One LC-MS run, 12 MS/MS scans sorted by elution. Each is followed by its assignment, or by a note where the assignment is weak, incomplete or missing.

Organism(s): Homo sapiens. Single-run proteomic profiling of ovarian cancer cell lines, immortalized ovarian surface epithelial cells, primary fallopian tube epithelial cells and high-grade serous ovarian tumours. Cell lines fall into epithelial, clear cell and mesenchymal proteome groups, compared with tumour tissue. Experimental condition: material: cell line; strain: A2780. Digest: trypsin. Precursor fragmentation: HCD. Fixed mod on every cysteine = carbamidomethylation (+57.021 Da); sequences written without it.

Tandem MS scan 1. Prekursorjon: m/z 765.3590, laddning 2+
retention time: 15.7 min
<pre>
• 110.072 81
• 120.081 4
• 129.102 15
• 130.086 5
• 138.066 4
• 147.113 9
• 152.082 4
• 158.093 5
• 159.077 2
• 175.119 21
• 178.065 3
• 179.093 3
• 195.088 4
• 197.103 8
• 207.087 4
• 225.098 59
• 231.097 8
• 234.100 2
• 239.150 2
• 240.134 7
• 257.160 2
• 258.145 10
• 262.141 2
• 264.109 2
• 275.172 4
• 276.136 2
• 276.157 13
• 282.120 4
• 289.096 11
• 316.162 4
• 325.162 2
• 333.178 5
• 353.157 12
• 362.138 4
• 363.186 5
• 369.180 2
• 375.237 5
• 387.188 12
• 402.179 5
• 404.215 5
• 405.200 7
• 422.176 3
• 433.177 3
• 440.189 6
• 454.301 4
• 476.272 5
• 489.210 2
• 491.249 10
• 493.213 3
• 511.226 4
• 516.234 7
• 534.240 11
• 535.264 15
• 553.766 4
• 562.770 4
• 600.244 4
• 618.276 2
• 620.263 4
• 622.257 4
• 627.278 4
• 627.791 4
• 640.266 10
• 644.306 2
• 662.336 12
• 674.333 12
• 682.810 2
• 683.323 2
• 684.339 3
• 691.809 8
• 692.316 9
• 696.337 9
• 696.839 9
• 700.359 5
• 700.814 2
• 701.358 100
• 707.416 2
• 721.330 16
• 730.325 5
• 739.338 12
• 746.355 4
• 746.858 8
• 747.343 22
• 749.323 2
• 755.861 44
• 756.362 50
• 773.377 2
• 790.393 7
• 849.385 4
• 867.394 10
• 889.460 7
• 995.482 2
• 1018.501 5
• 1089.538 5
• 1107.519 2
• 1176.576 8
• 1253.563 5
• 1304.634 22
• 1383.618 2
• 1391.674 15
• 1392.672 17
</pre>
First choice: HSGASAEVQKEEEK via the M+1 peak
Probability: 90%
Fragment ions:
110.072 H immonium
129.102 y1-H2O
130.086 y1-NH3
147.113 y1
159.077 AS internal
197.103 a2
207.087 b2-H2O
225.098 b2
257.160 QK internal
258.145 y2-H2O
264.109 b3-H2O
276.157 y2
282.120 b3
325.162 a4
353.157 b4
387.188 y3-H2O
405.200 y3
422.176 b5-H2O
440.189 b5
493.213 b6-H2O
511.226 b6
516.234 y4-H2O
534.240 y4
553.766 b11-H2O++
562.770 b11++
622.257 b7-H2O
640.266 b7
644.306 y12-NH3++
662.336 y5
682.810 b13-H2O++
691.809 b13++
692.316 b13++ isotope
696.337 y13++
696.839 y13++ isotope
721.330 b8-H2O
739.338 b8
755.861 prec-H2O++
756.362 prec-H2O++ isotope
790.393 y6
849.385 b9-H2O
867.394 b9
889.460 y7
995.482 b10
1018.501 y8
1089.538 y9
1176.576 y10
1253.563 b12
1304.634 y12
1391.674 y13
1392.672 y13 isotope

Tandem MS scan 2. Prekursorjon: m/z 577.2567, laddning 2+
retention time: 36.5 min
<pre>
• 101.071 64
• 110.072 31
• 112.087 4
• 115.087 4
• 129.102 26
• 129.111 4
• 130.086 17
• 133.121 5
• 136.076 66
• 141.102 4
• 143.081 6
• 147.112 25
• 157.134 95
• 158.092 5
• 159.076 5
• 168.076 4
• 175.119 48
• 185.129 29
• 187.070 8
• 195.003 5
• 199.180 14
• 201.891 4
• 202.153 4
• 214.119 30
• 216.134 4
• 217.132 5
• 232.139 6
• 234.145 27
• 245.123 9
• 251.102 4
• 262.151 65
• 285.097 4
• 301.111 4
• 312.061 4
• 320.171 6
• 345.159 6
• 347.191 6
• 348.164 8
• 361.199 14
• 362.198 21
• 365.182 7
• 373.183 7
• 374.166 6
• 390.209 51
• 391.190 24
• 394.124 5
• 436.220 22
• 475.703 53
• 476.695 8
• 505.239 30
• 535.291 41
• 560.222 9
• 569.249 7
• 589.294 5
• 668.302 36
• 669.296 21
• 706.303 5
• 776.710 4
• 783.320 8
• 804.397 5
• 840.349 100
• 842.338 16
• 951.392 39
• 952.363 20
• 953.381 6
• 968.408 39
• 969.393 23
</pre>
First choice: ALQ[Deamidated]GDYDQSR
Probability: 85%
Error: -5.1 ppm
Fragment ions:
101.071 Q immonium
112.087 R-NH3 immonium
136.076 Y immonium
157.134 a2
158.092 y1-NH3
159.076 Q[Deamidated]G-CO internal
175.119 y1
185.129 b2
187.070 Q[Deamidated]G internal
245.123 y2-NH3
262.151 y2
373.183 y3-NH3
390.209 y3
394.124 DYD internal
505.239 y4
668.302 y5
783.320 y6
840.349 y7
951.392 y8-H2O
952.363 y8-NH3
969.393 y8

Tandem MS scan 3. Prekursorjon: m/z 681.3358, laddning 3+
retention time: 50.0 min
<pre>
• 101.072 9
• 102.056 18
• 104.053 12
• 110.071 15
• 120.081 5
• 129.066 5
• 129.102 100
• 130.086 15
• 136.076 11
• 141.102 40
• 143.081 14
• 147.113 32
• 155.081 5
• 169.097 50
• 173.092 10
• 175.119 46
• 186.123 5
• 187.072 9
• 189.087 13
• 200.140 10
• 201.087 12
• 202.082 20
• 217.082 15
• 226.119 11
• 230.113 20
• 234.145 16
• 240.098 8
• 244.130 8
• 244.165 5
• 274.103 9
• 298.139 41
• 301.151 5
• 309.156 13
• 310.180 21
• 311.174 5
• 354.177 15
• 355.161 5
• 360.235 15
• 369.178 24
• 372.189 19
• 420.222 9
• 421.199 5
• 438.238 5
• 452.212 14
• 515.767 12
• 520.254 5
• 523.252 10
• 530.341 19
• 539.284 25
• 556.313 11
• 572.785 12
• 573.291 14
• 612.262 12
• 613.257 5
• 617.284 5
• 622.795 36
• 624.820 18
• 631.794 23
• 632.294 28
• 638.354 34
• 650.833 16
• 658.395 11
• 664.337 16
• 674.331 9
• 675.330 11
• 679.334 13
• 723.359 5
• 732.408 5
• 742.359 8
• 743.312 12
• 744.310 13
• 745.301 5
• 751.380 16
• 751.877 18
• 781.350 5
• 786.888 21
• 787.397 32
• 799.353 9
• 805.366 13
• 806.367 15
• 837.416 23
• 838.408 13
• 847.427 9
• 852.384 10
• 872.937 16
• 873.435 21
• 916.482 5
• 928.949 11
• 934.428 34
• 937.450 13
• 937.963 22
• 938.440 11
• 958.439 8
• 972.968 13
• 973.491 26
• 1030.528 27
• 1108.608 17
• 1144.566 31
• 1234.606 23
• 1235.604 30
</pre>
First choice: PAEATAGSGGVNGGEEQGLGKR
Probability: 99%
Error: +1.5 ppm
Fragment ions:
101.072 Q immonium
102.056 E immonium
141.102 a2
169.097 b2
175.119 y1
202.082 GSG internal
226.119 ATA-H2O internal
230.113 TAG internal
244.130 ATA internal
298.139 b3
301.151 ATAG internal
360.235 y3
369.178 b4
452.212 b5-H2O
515.767 y10++
523.252 b6-H2O
530.341 y5
572.785 y11++
573.291 y11++ isotope
650.833 y13++
658.395 y6
675.330 prec-H2O+++
679.334 y14++
742.359 y16-H2O++
751.380 y16++
751.877 y16++ isotope
781.350 b10-H2O
786.888 y17++
799.353 b10
837.416 y18++
872.937 y19++
873.435 y19++ isotope
916.482 y8
928.949 y20-NH3++
934.428 b21++
937.450 y20++
972.968 y21++
973.491 y9
1030.528 y10
1144.566 y11

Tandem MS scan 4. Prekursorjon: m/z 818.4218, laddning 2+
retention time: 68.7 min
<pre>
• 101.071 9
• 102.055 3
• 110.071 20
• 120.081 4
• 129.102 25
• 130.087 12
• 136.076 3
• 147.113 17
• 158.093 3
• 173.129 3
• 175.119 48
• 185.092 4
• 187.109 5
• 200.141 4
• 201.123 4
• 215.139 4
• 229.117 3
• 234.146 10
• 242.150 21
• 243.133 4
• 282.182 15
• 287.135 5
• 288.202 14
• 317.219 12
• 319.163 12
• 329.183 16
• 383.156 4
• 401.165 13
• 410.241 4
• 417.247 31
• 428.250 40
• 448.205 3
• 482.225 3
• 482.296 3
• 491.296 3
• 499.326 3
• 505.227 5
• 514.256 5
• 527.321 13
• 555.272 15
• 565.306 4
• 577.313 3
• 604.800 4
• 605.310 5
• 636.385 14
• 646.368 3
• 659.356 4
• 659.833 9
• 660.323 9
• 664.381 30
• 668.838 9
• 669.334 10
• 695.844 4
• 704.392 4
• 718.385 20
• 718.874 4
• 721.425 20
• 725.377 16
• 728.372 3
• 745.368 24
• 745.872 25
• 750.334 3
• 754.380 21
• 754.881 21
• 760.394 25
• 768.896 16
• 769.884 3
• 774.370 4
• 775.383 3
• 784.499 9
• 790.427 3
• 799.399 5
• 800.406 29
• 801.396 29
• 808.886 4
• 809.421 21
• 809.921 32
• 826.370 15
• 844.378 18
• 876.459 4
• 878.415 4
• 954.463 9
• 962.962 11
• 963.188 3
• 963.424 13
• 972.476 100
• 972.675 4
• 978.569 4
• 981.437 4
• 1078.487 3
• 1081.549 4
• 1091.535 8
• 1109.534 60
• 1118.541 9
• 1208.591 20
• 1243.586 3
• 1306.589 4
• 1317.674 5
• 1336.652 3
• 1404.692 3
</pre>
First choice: VSLQVHPDRVGEGDK
Probability: 90%
Error: -5.2 ppm
Fragment ions:
101.071 Q immonium
102.055 E immonium
110.071 H immonium
129.102 y1-H2O
130.087 y1-NH3
147.113 y1
173.129 SL-CO internal
187.109 b2
201.123 SL internal
242.150 LQ internal
282.182 b3-H2O
319.163 y3
329.183 SLQ internal
410.241 b4-H2O
428.250 b4
448.205 y4
499.326 a5
505.227 y5
527.321 b5
555.272 y10++
604.800 y11++
636.385 a6
646.368 b6-H2O
659.356 b12++
659.833 y12-H2O++
660.323 y12-NH3++
664.381 b6
668.838 y12++
669.334 y12++ isotope
725.377 y13++
745.368 b14++
745.872 b14++ isotope
760.394 y7
768.896 y14++
809.421 prec-H2O++
809.921 prec-NH3++
876.459 b8
954.463 y9-H2O
972.476 y9
1091.535 y10-H2O
1109.534 y10
1208.591 y11
1317.674 b12
1336.652 y12

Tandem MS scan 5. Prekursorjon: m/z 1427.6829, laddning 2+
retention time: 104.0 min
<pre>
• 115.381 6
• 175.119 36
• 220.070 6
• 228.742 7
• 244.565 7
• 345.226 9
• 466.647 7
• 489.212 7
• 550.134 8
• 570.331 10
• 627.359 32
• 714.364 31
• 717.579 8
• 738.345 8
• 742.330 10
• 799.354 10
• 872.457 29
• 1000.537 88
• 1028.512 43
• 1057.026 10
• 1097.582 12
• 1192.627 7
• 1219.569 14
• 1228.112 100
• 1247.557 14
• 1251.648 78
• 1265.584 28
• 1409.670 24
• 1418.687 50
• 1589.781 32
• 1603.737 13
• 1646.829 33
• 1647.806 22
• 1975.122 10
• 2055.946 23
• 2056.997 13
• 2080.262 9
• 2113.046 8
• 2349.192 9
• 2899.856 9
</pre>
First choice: GPTGSPGTSGPPGSAGPPGSPGPQGSTGPQGIR
Probability: 90%
Error: -4.5 ppm
Fragment ions:
175.119 y1
345.226 y3
570.331 y5
627.359 y6
742.330 b9
799.354 b10
872.457 y9
1000.537 y10
1028.512 y23++
1057.026 y24++
1097.582 y11
1219.569 y28-NH3++
1228.112 y28++
1247.557 b16-H2O
1251.648 y13
1265.584 b16
1418.687 prec-H2O++
1589.781 y17
1603.737 b20
1646.829 y18
2113.046 y24

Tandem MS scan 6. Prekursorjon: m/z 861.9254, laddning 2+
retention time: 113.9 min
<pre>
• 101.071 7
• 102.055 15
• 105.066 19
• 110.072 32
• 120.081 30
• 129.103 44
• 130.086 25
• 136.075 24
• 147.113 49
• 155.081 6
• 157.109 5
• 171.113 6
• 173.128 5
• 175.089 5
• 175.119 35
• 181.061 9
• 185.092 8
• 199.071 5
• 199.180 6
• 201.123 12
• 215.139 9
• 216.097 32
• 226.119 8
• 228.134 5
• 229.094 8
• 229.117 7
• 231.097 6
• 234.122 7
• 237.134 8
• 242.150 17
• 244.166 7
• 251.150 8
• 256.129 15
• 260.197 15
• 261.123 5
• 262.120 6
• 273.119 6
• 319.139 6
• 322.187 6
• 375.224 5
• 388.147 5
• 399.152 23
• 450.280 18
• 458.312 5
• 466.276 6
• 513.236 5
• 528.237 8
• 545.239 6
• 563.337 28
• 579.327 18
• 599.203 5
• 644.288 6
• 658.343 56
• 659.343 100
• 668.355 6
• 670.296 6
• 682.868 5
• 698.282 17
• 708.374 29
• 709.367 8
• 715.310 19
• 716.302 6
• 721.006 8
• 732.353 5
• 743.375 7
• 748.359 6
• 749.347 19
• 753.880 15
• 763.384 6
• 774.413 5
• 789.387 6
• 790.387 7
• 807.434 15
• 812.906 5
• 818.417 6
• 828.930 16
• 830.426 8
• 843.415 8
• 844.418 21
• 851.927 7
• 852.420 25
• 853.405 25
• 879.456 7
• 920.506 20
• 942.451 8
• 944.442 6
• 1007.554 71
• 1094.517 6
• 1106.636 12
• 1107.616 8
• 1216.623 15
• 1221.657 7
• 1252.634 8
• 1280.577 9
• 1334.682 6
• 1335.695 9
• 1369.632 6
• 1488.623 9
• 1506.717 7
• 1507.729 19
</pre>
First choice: SQGDNN[Deamidated]VSLVEEFRK
Probability: 50%
Competing matches: SQGDNNVSLVEEFRK via the M+1 peak, 35%; SQGDN[Deamidated]NVSLVEEFRK, 5%
Fragment ions (top candidate):
101.071 Q immonium
102.055 E immonium
120.081 F immonium
129.103 y1-H2O
130.086 y1-NH3
147.113 y1
199.071 b2-NH3
216.097 b2
273.119 b3
388.147 b4
450.280 y3
579.327 y4
599.203 b6-H2O
659.343 y11-H2O++
668.355 y11++
698.282 b7-H2O
708.374 y5
807.434 y6
818.417 y14++
853.405 prec-NH3++
920.506 y7
1007.554 y8
1106.636 y9
1221.657 y10
1335.695 y11
1507.729 y13

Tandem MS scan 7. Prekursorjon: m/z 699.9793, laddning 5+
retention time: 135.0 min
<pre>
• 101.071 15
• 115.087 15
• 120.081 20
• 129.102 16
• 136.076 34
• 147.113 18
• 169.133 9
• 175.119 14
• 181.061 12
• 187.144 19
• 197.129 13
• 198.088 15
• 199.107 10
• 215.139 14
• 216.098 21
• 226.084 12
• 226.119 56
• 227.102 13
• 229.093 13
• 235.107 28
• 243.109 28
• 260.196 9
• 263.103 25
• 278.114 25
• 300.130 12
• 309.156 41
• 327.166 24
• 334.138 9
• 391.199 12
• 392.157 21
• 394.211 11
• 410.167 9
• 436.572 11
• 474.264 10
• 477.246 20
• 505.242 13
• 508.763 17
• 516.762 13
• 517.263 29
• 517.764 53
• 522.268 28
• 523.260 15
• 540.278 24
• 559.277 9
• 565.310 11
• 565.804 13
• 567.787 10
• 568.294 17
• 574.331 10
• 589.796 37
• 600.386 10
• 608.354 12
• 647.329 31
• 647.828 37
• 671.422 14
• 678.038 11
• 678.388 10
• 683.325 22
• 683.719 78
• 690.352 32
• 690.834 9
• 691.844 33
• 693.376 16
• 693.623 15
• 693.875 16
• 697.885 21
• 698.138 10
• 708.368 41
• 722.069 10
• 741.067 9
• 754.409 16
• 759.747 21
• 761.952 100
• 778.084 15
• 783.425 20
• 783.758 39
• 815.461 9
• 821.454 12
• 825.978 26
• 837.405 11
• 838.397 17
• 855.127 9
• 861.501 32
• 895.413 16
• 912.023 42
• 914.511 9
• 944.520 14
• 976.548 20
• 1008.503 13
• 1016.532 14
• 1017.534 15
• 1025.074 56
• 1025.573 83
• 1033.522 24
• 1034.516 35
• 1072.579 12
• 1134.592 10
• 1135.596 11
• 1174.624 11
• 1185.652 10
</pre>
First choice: QNPSLPAPQTLAGGNPETAQPHAGTLPRPRPVPK via the M+1 peak
Probability: 90%
Fragment ions:
101.071 a1
129.102 y1-H2O
147.113 y1
226.084 b2-NH3
229.093 GGN internal
243.109 b2
300.130 AGGN internal
309.156 PQT-H2O internal
327.166 PQT internal
394.211 PAPQ internal
410.167 b4-NH3
522.268 b5-H2O
540.278 b5
608.354 y17+++
683.719 y19+++
690.352 b7-H2O
708.368 b7
759.747 y22+++
761.952 y14++
783.425 y23+++
783.758 y23+++ isotope
825.978 y15++
861.501 y16++
912.023 y17++
976.548 y18++
1025.074 y19++
1025.573 y19++ isotope
1174.624 y23++

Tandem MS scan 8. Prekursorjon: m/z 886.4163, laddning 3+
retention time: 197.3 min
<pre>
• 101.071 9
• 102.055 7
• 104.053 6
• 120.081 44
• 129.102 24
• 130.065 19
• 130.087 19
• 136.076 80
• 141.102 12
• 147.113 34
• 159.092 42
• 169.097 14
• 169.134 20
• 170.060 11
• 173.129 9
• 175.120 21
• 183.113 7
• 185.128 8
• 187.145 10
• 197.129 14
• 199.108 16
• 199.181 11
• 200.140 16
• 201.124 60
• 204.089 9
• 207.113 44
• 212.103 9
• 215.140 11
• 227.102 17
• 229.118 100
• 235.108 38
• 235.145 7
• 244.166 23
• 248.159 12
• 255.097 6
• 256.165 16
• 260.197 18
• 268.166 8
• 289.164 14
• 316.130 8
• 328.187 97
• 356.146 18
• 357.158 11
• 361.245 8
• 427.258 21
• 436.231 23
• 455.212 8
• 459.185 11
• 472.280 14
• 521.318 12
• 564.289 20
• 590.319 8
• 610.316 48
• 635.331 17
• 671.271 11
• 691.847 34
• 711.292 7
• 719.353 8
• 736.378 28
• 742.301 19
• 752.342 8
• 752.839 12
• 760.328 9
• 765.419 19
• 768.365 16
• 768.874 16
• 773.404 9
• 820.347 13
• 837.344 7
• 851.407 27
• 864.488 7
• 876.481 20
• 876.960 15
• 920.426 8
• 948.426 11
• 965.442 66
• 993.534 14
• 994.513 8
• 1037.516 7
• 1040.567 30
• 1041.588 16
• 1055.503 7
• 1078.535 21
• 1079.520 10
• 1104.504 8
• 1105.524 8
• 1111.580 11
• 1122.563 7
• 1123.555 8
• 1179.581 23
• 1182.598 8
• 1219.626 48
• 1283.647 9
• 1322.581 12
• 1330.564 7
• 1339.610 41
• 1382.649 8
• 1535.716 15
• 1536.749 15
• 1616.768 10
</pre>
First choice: DLVVYENSSNPVCTLNDTAQFNR via the M+1 peak
Probability: 90%
Fragment ions:
101.071 Q immonium
102.055 E immonium
120.081 F immonium
136.076 Y immonium
169.134 PV-CO internal
175.120 y1
187.145 TL-CO internal
197.129 PV internal
201.124 a2
212.103 NP internal
215.140 TL internal
229.118 b2
289.164 y2
328.187 b3
357.158 PVC internal
427.258 b4
436.231 y3
564.289 y4
590.319 b5
635.331 y5
719.353 b6
736.378 y6
768.365 y13++
768.874 y13++ isotope
851.407 y7
920.426 b8
948.426 y8-NH3
965.442 y8
1078.535 y9
1104.504 b10-NH3
1179.581 y10
1322.581 y11-NH3
1339.610 y11
1535.716 y13

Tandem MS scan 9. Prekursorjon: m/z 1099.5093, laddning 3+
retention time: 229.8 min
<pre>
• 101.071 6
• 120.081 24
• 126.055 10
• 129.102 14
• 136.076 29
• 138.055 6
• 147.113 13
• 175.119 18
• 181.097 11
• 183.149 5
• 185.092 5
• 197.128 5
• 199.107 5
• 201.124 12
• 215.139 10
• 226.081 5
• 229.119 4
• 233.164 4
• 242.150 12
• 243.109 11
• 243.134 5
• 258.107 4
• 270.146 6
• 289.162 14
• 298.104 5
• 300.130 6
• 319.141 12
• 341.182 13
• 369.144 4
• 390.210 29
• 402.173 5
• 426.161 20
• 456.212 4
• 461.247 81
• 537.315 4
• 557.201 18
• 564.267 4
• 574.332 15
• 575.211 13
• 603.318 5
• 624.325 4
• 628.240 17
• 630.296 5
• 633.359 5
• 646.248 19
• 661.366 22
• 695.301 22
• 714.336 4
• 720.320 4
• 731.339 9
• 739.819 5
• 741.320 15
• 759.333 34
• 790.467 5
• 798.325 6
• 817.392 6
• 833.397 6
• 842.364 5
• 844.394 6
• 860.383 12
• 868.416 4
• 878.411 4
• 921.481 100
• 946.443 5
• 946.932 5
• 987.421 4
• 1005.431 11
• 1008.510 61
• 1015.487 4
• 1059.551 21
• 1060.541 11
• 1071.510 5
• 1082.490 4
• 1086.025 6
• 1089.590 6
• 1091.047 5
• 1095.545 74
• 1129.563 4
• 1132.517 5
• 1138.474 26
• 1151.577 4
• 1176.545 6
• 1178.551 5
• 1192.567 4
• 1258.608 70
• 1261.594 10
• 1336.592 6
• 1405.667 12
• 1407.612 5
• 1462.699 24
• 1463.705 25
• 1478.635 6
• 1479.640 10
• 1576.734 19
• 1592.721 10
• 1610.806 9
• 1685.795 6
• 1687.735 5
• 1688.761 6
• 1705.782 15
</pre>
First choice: EGEAGMALTYDPTAAIQ[Deamidated]NGFYSSPYSIATNR
Probability: 65%
Competing matches: EGEAGMALTYDPTAAIQN[Deamidated]GFYSSPYSIATNR, 30%
Too few site-determining ions to place the modification firmly.
Fragment ions (top candidate):
120.081 F immonium
136.076 Y immonium
175.119 y1
181.097 PT-H2O internal
185.092 SP internal
197.128 LT-H2O internal
199.107 PT internal
201.124 SI internal
215.139 LT internal
243.134 IQ[Deamidated] internal
258.107 GEA internal
270.146 PTA internal
289.162 y2
298.104 b3-H2O
319.141 NGF internal
341.182 PTAA internal
369.144 b4-H2O
390.210 y3
426.161 b5-H2O
461.247 y4
557.201 b6-H2O
574.332 y5
575.211 b6
628.240 b7-H2O
646.248 b7
661.366 y6
731.339 a8
741.320 b8-H2O
759.333 b8
842.364 b9-H2O
844.394 y15-H2O++
860.383 b9
921.481 y8
1005.431 b10-H2O
1008.510 y9
1071.510 y20-NH3++
1095.545 y10
1138.474 b11
1258.608 y11
1405.667 y12
1407.612 b14
1462.699 y13
1463.705 y13 isotope
1576.734 y14
1688.761 y15-NH3
1705.782 y15

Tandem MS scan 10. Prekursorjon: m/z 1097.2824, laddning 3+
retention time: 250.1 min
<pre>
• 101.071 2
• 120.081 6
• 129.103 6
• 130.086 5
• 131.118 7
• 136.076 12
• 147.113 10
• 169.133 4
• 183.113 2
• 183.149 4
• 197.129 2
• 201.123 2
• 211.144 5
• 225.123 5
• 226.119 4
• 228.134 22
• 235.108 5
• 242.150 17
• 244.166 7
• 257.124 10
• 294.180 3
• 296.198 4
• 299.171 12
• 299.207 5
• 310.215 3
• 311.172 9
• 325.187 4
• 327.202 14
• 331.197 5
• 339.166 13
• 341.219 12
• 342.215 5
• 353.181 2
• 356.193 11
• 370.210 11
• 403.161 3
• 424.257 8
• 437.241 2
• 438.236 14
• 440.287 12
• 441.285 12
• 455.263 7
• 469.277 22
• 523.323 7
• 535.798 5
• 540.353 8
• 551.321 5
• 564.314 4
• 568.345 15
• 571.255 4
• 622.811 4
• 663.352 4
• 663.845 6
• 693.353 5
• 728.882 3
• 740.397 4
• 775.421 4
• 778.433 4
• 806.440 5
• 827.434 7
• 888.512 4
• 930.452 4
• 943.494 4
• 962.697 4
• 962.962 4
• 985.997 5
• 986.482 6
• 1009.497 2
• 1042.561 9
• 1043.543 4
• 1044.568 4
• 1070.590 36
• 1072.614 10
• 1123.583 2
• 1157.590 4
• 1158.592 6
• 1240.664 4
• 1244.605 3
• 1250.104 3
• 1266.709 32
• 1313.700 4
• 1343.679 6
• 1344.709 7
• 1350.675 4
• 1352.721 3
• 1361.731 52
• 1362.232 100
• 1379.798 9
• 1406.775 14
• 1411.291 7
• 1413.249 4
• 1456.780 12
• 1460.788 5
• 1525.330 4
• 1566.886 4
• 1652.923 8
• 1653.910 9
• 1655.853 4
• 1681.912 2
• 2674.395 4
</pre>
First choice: LQGAVVPPVNGVEIHVDSVLPVPPIEFGVSPK
Probability: 90%
Error: +4.0 ppm
Fragment ions:
101.071 Q immonium
120.081 F immonium
129.103 y1-H2O
130.086 y1-NH3
147.113 y1
225.123 b2-NH3
228.134 GAV internal
242.150 b2
244.166 y2
257.124 QGA internal
294.180 VPP internal
296.198 VVP internal
299.171 b3
310.215 VLP internal
311.172 PVN internal
327.202 GAVV internal
331.197 y3
342.215 a4
353.181 b4-NH3
356.193 QGAV internal
370.210 b4
437.241 PPIE internal
441.285 a5
469.277 b5
535.798 y10++
540.353 a6
551.321 b6-NH3
564.314 PPVNGV internal
568.345 b6
1070.590 y10
1266.709 y12
1379.798 y13
1411.291 y27++

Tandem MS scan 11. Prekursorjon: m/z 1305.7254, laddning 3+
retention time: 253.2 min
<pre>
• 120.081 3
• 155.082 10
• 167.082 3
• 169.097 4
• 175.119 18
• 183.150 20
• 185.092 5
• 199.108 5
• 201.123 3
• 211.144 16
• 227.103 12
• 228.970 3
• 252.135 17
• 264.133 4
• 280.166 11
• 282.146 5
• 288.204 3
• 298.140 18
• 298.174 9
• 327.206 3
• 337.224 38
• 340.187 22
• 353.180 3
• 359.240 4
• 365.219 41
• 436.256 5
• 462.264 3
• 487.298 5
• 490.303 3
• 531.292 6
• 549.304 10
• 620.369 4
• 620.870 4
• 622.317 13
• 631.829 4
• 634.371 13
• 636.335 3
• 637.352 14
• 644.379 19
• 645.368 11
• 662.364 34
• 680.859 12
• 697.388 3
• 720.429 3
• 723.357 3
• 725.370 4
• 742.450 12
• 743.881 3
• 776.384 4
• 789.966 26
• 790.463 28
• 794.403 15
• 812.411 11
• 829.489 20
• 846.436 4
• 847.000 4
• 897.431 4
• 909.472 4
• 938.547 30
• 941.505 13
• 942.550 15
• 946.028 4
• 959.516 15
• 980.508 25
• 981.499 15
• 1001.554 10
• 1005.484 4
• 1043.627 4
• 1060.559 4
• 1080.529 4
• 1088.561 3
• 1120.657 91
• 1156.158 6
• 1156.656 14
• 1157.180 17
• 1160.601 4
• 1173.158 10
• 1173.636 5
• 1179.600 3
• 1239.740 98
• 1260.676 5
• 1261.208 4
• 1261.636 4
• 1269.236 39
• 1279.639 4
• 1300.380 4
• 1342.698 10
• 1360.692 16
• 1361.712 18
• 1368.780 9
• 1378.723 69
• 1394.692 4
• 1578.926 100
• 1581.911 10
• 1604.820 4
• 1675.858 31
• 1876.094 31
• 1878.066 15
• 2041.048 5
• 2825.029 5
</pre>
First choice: APLPSASTSPAPTTVPEAPGPLPSLPLEPSLLSGVVQALR
Probability: 98%
Error: +3.5 ppm
Fragment ions:
155.082 PG internal
167.082 PS-H2O internal
169.097 b2
175.119 y1
183.150 PL-CO internal
185.092 PS internal
199.108 PT internal
201.123 TV internal
211.144 PL internal
227.103 PE internal
252.135 PGP internal
280.166 LPS-H2O internal
288.204 y2
298.140 PEA internal
298.174 LPS internal
327.206 VVQ internal
340.187 PLE internal
353.180 SPAP internal
359.240 y3
365.219 PGPL internal
487.298 y4
549.304 PGPLPS internal
620.369 y12++
620.870 y12++ isotope
637.352 PSLPLE internal
742.450 y7
789.966 y15++
790.463 y15++ isotope
794.403 b9-H2O
812.411 b9
829.489 y8
909.472 b10
938.547 y18++
980.508 b11
1043.627 y20++
1120.657 y22++
1156.158 y23++
1156.656 y23++ isotope
1160.601 b13-H2O
1239.740 y12
1261.636 b14-H2O
1269.236 y25++
1279.639 b14
1368.780 y13
1378.723 b15
1578.926 y15
1604.820 b17
1675.858 b18
1876.094 y18

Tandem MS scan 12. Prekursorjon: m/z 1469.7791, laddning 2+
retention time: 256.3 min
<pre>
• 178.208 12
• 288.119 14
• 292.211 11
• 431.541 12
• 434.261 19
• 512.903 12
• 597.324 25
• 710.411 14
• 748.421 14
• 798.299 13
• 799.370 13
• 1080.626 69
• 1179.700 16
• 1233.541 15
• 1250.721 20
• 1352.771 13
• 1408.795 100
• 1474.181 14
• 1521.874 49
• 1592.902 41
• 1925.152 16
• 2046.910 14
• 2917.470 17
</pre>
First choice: SEAVGMSNQTDLLALGTAVGSILLYSTVK
Probability: 90%
Error: +2.3 ppm
Fragment ions:
288.119 b3
434.261 y4
597.324 y5
710.411 y6
1080.626 y10
1179.700 y11
1233.541 b12
1250.721 y12
1408.795 y14
1521.874 y15
1592.902 y16